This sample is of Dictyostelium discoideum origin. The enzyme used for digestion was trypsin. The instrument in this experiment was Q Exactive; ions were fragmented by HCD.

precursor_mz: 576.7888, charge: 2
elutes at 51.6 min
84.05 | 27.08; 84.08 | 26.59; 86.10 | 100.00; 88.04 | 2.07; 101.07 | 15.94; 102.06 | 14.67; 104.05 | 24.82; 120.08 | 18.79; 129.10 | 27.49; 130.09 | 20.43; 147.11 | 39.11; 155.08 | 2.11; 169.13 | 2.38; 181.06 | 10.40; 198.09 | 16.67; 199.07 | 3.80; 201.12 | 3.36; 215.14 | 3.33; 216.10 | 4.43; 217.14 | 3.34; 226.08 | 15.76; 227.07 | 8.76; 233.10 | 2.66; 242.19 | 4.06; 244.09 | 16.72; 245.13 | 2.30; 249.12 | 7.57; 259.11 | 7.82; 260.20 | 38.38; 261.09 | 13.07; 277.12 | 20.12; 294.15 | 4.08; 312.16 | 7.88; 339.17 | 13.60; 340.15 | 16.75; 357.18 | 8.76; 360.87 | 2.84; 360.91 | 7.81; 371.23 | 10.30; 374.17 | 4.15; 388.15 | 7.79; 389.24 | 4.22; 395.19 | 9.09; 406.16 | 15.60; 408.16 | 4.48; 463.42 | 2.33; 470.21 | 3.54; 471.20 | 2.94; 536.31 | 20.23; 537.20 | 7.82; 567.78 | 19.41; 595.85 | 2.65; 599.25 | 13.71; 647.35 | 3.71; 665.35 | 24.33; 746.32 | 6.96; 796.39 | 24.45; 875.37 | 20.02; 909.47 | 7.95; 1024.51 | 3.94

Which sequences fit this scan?
QDLMEFEIK
Confidence: 99%
Alternatives: none

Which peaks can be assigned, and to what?
imm. L/I: 86.10
y1+: 147.11
y2+: 260.20
y1-H2O+: 129.10
imm. E-H2O: 84.05
imm. K-NH3: 84.08
imm. M: 104.05
y6+: 796.39
y5+: 665.35
y1-NH3+: 130.09
y4+: 536.31
EF internal: 277.12
b7-H2O+: 875.37
precursor-H2O++: 567.78
imm. F: 120.08
b3-NH3+: 340.15
b2+: 244.09
a1+: 101.07
b2-H2O+: 226.08
EFE internal: 406.16
imm. E: 102.06
b5-H2O+: 599.25
b3-H2O+: 339.17
ME internal: 261.09
y3-H2O+: 371.23
b2-NH3+: 227.07
b3+: 357.18
y7+: 909.47
EF-H2O internal: 259.11
MEFE internal: 537.20
EFE-H2O internal: 388.15
EF-CO internal: 249.12
b6-H2O+: 746.32
MEF internal: 408.16
a2+: 216.10
y3+: 389.24
LME internal: 374.17
y2-H2O+: 242.19
y8+: 1024.51
y5-H2O+: 647.35
b4-H2O+: 470.21
LM-CO internal: 217.14
b4-NH3+: 471.20
ME-CO internal: 233.10
LM internal: 245.13
imm. D: 88.04

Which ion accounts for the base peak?
The peak at m/z 86.10 belongs to imm. L/I, i.e. the immonium ion of leucine or isoleucine.

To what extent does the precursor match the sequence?
The calculated value is m/z 576.7839, and the resulting error is +8.5 ppm.

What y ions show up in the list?
y1, y2, y3, y4, y5, y6, y7 and y8.